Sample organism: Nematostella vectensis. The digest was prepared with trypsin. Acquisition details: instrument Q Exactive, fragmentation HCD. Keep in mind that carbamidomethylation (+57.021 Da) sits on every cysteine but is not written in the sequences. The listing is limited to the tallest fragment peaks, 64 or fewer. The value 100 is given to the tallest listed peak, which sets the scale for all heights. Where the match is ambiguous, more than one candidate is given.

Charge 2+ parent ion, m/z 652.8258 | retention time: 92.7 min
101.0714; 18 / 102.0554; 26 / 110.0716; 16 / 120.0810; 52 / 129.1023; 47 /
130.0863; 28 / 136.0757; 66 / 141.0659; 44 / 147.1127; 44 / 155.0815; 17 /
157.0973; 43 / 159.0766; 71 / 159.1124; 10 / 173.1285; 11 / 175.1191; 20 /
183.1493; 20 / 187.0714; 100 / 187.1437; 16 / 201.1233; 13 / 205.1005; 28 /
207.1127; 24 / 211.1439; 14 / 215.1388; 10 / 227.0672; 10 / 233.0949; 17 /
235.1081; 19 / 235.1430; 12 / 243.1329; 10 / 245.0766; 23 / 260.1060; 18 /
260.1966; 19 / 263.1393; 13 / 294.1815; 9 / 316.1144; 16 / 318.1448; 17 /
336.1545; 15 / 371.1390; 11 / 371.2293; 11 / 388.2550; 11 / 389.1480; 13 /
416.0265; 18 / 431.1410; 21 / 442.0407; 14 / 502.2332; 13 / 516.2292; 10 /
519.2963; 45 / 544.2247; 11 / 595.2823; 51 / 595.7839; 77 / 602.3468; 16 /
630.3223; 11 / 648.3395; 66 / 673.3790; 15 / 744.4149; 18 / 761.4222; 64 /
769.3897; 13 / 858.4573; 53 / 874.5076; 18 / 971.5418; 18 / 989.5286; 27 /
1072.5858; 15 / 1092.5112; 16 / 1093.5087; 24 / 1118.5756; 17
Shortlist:
- GEEDLLEMQIK 0.99
Mods: none; Chemical formula: C55H93N13O21S; Monoisotopic mass: 1303.6330 Da; Explained intensity: 44%; Bond coverage: 9 of 10; Protein: T-complex protein 1 subunit theta (NEMVEDRAFT_v1g244189, A7SBU6); Location: 270-280; Organism: Nematostella vectensis; Order not shown by the fragments: G1-E2
Peaks accounted for: 101.07: immonium Q | 102.06: immonium E | 129.10: y(1)-H2O | 130.09: y(1)-NH3 | 147.11: y(1) | 159.08: a(2) | 187.07: b(2) | 260.20: y(2) | 316.11: b(3) | 371.14: internal EMQ-H2O | 371.23: y(3)-NH3 | 388.26: y(3) | 389.15: internal EMQ | 431.14: b(4) | 502.23: internal LEMQ | 516.23: a(5) | 519.30: y(4) | 544.22: b(5) | 630.32: y(5)-H2O | 648.34: y(5) | 761.42: y(6) | 874.51: y(7) | 989.53: y(8) | 1118.58: y(9)